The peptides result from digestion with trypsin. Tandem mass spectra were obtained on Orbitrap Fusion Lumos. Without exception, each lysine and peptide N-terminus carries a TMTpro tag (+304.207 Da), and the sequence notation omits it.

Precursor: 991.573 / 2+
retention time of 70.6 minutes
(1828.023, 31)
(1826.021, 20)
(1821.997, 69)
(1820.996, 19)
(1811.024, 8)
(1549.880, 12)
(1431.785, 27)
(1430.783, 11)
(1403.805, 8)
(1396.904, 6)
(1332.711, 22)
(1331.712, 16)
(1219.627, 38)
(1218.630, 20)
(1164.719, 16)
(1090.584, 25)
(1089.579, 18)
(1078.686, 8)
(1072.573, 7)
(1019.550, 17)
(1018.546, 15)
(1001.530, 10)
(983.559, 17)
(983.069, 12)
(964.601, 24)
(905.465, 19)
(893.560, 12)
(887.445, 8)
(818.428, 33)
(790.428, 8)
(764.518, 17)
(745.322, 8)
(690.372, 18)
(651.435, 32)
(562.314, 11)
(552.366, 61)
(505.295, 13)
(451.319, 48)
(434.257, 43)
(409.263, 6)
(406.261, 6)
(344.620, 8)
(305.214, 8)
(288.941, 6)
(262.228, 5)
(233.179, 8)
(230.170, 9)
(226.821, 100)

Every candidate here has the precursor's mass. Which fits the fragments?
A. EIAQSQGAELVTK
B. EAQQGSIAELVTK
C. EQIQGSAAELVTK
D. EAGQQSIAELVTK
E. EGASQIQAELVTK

Option D: EAGQQSIAELVTK. The number of matched b and y ions is 12 for A, 16 for B, 13 for C, 18 for D and 13 for E.

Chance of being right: 99%
Peaks accounted for:
m/z 552.366: y2
m/z 451.319: y1
m/z 434.257: b1
m/z 818.428: b5
m/z 651.435: y3
m/z 964.601: y6
m/z 1332.711: b10 iso1
m/z 1218.630: b9
m/z 905.465: b6
m/z 690.372: b4
m/z 1089.579: b8
m/z 764.518: y4
m/z 1019.550: b7 iso1
m/z 1331.712: b10
m/z 1164.719: y8
m/z 1018.546: b7
m/z 505.295: b2
m/z 983.069: parent-NH3^2+
m/z 893.560: y5
m/z 562.314: b3
m/z 1430.783: b11
m/z 1001.530: b7-NH3
m/z 1403.805: y10-NH3
m/z 887.445: b6-H2O
m/z 305.214: cleaved tag
m/z 406.261: a1